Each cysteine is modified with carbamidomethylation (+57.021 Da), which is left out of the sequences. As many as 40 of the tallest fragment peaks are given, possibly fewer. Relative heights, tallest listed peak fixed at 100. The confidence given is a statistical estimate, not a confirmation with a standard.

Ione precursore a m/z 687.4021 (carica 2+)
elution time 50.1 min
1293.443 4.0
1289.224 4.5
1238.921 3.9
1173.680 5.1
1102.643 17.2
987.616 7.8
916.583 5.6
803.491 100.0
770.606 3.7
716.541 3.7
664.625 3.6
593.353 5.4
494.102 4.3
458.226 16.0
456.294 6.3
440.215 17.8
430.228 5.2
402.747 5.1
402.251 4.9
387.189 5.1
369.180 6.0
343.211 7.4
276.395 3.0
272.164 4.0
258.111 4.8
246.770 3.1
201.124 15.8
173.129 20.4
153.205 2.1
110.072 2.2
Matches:
1. SLADALPLHIAPR [almost certain, 99%]
Modifications: none; Calculated mass: 1372.7827 Da; From protein: E3 ubiquitin-protein ligase ZNRF1 (ZNRF1, Q8ND25); Residues: 123-135
Peak identities:
1293.443 4.0 [unknown]
1289.224 4.5 [unknown]
1238.921 3.9 [unknown]
1173.680 5.1 [y11]
1102.643 17.2 [b11]
987.616 7.8 [y9]
916.583 5.6 [y8]
803.491 100.0 [y7]
770.606 3.7 [unknown]
716.541 3.7 [unknown]
664.625 3.6 [unknown]
593.353 5.4 [y5]
494.102 4.3 [unknown]
458.226 16.0 [b5]
456.294 6.3 [y4]
440.215 17.8 [b5-H2O]
430.228 5.2 [a5]
402.747 5.1 [unknown]
402.251 4.9 [y7^2]
387.189 5.1 [b4]
369.180 6.0 [b4-H2O]
343.211 7.4 [y3]
276.395 3.0 [unknown]
272.164 4.0 [b3]
258.111 4.8 [int(ADA)]
246.770 3.1 [unknown]
201.124 15.8 [b2]
173.129 20.4 [a2]
153.205 2.1 [unknown]
110.072 2.2 [H immonium]

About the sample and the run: Organism of origin: Homo sapiens. Fragmentation mode: HCD.